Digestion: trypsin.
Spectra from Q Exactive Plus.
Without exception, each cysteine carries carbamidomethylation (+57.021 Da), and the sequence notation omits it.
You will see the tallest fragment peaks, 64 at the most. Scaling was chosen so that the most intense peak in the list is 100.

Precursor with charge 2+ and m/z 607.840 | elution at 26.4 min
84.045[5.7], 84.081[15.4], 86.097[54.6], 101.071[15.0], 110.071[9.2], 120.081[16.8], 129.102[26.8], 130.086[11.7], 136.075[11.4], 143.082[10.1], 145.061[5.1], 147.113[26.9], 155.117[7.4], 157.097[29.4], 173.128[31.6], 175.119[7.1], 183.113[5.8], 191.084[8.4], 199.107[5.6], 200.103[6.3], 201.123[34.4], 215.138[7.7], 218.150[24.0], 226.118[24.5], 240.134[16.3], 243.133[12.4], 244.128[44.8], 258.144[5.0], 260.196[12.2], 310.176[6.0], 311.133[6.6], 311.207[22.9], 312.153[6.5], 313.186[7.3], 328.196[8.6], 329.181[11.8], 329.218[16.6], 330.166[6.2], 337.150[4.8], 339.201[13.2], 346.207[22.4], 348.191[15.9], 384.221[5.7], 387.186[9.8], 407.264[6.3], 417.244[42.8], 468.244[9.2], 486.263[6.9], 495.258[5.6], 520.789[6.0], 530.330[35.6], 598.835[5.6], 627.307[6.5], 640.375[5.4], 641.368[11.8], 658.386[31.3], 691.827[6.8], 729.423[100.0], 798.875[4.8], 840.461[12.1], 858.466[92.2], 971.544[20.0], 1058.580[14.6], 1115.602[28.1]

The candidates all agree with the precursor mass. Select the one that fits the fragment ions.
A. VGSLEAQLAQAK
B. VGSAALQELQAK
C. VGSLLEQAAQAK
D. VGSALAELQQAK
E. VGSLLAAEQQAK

Best fit: A
Counting the matched b and y ions gives 13 for A, 8 for B, 10 for C, 8 for D and 9 for E.

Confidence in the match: high
Fragment assignments: immonium E-18 (84.045); immonium K-17 (84.081); immonium L/I (86.097); immonium Q (101.071); a2 (129.102); y1-17 (130.086); internal GS (145.061); y1 (147.113); b2 (157.097); internal AQ (200.103); y2-17 (201.123); internal LE-28 (215.138); y2 (218.150); b3-18 (226.118); internal GSL-18 (240.134); internal LE (243.133); b3 (244.128); internal GSL (258.144); internal SLE-18 (312.153); internal AQL (313.186); y3-18 (328.196); y3-17 (329.181); internal SLE (330.166); b4-18 (339.201); y3 (346.207); internal AQLA (384.221); internal GSLE (387.186); y4 (417.244); b5-18 (468.244); y10-18(2+) (520.789); y5 (530.330); parent-18(2+) (598.835); y6 (658.386); y7 (729.423); y8-18 (840.461); y8 (858.466); y9 (971.544); y10 (1058.580); y11 (1115.602)